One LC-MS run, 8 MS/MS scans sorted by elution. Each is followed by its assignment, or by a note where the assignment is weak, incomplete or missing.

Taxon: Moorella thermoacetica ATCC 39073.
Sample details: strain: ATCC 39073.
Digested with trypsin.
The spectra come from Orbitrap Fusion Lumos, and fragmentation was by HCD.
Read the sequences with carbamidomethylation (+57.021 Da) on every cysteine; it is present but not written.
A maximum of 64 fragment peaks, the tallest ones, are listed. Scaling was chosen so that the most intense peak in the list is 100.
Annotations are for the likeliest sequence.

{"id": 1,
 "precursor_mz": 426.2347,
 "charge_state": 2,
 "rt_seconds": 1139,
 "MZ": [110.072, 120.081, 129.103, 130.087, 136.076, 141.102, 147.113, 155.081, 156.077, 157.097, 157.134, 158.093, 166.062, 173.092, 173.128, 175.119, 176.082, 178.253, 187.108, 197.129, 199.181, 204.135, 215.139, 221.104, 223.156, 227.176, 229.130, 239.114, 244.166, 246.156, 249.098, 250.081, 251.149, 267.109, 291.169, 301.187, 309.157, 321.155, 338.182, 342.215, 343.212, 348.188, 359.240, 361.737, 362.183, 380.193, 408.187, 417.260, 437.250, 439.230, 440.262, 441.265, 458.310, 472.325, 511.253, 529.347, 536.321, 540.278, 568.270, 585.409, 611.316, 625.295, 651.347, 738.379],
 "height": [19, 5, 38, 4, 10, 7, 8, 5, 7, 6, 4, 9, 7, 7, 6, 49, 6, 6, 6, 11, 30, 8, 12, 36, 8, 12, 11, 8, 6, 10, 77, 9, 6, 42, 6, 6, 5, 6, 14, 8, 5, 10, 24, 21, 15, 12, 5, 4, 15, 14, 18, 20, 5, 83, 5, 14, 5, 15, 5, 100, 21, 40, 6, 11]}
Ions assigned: 147.113 (y1 +K), 204.135 (y2 +G), 291.169 (y3 +S), 348.188 (y4 +G), 511.253 (y5 +Y), 568.270 (y6 +G), 625.295 (y7 +G), 738.379 (y8 +I), 227.176 (b2 +II), 129.103 (y1-H2O), 130.087 (y1-NH3), 187.108 (y2-NH3), 199.181 (a2), 136.076 (imm. Y)
Match: IIGGYGSGK
Estimated probability: 99%
Close rivals: none close
Chemical formula: C38H62N10O12 | Share of listed intensity explained: 19%

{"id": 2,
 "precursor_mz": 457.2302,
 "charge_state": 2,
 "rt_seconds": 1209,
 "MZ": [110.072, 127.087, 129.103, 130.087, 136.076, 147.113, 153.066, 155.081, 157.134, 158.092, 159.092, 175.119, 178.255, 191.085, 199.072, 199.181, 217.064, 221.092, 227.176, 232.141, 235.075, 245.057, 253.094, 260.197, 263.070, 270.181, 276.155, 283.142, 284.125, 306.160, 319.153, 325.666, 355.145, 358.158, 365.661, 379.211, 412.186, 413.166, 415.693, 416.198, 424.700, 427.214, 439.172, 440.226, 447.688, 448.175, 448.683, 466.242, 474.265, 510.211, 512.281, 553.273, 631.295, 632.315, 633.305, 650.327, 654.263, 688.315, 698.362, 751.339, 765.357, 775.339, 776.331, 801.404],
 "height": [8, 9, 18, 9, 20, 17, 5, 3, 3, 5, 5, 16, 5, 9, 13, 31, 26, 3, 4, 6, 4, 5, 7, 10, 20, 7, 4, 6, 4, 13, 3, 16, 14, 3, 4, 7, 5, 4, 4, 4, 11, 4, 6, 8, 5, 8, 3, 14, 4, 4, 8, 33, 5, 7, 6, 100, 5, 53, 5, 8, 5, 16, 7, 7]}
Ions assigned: 147.113 (y1 +K), 260.197 (y2 +I), 512.281 (y4 +HD), 698.362 (y5 +W), 654.263 (b6), 129.103 (y1-H2O), 130.087 (y1-NH3), 110.072 (imm. H), 159.092 (imm. W)
Match: GSAWHDIK
Estimated probability: 65%
Close rivals: none close

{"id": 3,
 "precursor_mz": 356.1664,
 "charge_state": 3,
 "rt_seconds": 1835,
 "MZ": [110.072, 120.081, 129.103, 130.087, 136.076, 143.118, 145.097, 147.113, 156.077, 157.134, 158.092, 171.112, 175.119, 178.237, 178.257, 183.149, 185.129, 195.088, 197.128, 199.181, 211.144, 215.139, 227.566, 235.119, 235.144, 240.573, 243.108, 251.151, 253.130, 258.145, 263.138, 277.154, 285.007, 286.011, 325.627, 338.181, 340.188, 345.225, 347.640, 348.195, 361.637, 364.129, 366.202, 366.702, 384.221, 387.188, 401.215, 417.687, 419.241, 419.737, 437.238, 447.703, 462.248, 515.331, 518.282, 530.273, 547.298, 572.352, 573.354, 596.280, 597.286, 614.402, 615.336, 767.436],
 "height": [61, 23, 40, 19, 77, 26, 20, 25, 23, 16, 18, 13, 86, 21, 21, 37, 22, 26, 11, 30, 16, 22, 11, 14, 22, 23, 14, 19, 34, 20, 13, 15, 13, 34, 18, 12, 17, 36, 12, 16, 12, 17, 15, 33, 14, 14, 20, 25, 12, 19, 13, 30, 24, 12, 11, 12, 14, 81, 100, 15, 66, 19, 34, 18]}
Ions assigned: 175.119 (y1 +R), 345.225 (y3 +AV), 447.703 (y8^2), 158.092 (y1-NH3), 145.097 (a2)
Match: TAPGDLEAVR with a calcium ion in place of two protons (+37.947 Da); the site is not settled
Estimated probability: 35%
Close rivals: none close

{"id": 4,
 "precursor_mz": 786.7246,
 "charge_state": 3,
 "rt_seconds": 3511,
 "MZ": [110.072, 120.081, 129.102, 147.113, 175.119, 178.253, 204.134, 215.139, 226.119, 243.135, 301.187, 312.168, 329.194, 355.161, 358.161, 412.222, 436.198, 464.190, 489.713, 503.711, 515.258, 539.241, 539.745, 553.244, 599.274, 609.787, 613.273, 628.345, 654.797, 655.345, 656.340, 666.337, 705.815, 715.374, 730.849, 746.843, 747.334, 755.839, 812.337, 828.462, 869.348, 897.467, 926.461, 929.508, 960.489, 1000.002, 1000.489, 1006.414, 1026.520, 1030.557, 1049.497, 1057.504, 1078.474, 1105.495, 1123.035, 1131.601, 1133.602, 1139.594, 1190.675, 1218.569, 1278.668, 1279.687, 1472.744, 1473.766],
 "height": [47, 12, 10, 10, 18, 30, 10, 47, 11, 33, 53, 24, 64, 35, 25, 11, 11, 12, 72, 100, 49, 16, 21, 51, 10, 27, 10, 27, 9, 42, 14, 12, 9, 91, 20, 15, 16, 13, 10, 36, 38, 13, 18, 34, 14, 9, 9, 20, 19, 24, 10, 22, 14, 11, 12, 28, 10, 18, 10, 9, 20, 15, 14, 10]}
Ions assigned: 175.119 (y1 +R), 329.194 (y3 +PG), 515.258 (y5 +GE), 628.345 (y6 +L), 715.374 (y7 +S), 828.462 (y8 +I), 929.508 (y9 +T), 1030.557 (y10 +T), 1131.601 (y11 +T), 1278.668 (y12 +F), 1472.744 (y14 +GH), 926.461 (y18^2), 1000.002 (y19^2 +F), 1057.504 (y20^2 +D), 243.135 (b2 +IE), 358.161 (b3 +D), 1078.474 (b10), 539.745 (b10^2), 613.273 (b11^2 +F), 312.168 (y3-NH3), 654.797 (b12-H2O^2), 705.815 (b13-NH3^2), 755.839 (b14-H2O^2), 215.139 (a2), 110.072 (imm. H), 120.081 (imm. F)
Match: IEDFGGHQGHFTTTISLGEPGR via the M+2 peak
Estimated probability: 90%
Close rivals: none close
Chemical formula: C103H154N30O34 | Share of listed intensity explained: 47%

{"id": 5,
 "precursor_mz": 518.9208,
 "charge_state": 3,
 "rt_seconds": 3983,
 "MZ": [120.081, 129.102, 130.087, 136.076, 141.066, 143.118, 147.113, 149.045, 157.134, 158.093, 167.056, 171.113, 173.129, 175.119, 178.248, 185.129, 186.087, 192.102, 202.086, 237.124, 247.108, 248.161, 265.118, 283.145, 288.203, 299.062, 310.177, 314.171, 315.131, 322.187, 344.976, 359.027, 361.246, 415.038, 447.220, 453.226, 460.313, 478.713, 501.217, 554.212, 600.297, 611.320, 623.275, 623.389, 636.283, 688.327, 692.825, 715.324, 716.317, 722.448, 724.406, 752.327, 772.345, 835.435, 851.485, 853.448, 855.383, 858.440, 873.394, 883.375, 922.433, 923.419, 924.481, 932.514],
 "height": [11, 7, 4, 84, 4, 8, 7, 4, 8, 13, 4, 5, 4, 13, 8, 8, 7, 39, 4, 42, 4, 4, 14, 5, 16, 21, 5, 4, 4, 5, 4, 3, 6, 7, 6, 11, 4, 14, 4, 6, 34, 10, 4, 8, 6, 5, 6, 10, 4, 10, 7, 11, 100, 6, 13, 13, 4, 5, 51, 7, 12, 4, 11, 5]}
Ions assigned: nothing assigned
Match: none found

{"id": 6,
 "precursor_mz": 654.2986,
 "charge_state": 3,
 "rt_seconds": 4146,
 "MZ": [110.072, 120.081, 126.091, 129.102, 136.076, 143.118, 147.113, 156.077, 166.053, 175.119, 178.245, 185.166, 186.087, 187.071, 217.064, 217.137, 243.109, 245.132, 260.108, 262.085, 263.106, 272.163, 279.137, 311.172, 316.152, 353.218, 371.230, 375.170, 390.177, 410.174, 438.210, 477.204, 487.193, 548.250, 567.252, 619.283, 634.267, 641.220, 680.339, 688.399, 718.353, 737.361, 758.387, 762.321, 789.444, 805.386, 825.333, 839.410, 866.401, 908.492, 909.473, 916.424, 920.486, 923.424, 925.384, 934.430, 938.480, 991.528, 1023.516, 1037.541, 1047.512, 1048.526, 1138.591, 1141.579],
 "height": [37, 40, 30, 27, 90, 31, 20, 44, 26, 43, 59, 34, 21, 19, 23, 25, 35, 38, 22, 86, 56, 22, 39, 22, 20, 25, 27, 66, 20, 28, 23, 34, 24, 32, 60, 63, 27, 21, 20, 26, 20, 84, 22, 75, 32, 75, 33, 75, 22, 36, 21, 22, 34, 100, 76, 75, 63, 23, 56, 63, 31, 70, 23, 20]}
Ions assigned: 147.113 (y1 +K), 438.210 (y4 +N[-17.0265]GH), 567.252 (y5 +E), 680.339 (y6 +I), 737.361 (y7 +G), 866.401 (y8 +E), 923.424 (y9 +G), 487.193 (b4), 634.267 (b5 +F), 762.321 (b6 +Q), 925.384 (b7 +Y), 548.250 (b9^2 +LG), 129.102 (y1-H2O), 110.072 (imm. H), 120.081 (imm. F), 136.076 (imm. Y)
Match: DSFHFQYLGEGIEN[-17.0265]GHK
Estimated probability: 70%
Close rivals: none close

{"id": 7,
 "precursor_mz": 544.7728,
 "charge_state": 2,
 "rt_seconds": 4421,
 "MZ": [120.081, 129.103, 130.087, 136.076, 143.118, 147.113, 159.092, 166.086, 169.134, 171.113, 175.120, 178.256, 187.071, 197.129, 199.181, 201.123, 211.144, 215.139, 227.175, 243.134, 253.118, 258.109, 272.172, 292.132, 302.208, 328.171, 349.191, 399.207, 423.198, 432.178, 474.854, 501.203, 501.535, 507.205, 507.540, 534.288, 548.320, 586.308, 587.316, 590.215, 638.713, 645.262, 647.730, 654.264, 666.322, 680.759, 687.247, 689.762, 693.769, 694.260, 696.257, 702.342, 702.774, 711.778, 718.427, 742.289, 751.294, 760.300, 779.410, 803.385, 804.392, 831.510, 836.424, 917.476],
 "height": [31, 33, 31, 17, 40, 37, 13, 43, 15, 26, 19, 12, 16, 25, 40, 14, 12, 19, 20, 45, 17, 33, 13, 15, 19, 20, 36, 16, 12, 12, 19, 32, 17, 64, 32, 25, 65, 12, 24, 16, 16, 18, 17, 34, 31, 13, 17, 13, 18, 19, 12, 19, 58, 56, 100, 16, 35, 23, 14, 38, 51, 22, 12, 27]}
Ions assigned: 166.086 (y1 +F), 253.118 (y2 +S), 423.198 (b4), 666.322 (b7 +SVG), 779.410 (b8 +I), 836.424 (b9 +G), 292.132 (y3-H2O), 120.081 (imm. F)
Match: GDHLSVGIGSF
Estimated probability: 80%
Close rivals: none close

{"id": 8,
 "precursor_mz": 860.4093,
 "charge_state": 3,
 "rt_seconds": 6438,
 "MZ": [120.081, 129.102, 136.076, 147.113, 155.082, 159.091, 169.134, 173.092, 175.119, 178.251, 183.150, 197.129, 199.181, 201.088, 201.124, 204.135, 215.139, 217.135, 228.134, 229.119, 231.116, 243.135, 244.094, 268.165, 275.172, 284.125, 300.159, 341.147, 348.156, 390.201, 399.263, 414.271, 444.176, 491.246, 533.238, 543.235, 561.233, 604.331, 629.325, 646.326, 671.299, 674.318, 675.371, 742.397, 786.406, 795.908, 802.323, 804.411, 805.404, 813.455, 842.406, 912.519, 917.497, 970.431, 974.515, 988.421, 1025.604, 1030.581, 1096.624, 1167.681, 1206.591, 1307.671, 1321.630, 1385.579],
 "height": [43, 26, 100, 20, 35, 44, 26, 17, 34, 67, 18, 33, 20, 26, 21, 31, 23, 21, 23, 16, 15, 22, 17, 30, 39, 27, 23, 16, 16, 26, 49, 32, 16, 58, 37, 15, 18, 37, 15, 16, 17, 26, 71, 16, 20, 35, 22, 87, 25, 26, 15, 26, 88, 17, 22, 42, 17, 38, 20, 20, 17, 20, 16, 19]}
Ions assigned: 147.113 (y1 +K), 204.135 (y2 +G), 275.172 (y3 +A), 390.201 (y4 +D), 491.246 (y5 +T), 604.331 (y6 +I), 675.371 (y7 +A), 804.411 (y8 +E), 917.497 (y9 +L), 1030.581 (y10 +L), 1307.671 (y13 +GGY), 795.908 (y16^2 +PGE), 201.088 (b2 +AE), 444.176 (b5 +GAD), 543.235 (b6 +V), 671.299 (b7 +Q), 988.421 (b9 +MW), 1385.579 (b14), 129.102 (y1-H2O), 786.406 (y8-H2O), 173.092 (a2), 155.082 (int. PG), 197.129 (int. IT-H2O), 215.139 (int. IT), 228.134 (int. VQ), 243.135 (int. LE), 244.094 (int. GAD), 284.125 (int. PGE), 341.147 (int. PGEG), 561.233 (int. PGEGGY), 136.076 (imm. Y), 159.091 (imm. W)
Match: AEGADVQMWPGEGGYLLEAITDAGK via the M+1 peak
Estimated probability: 99%
Close rivals: none close
Chemical formula: C113H172N28O39S | Share of listed intensity explained: 58%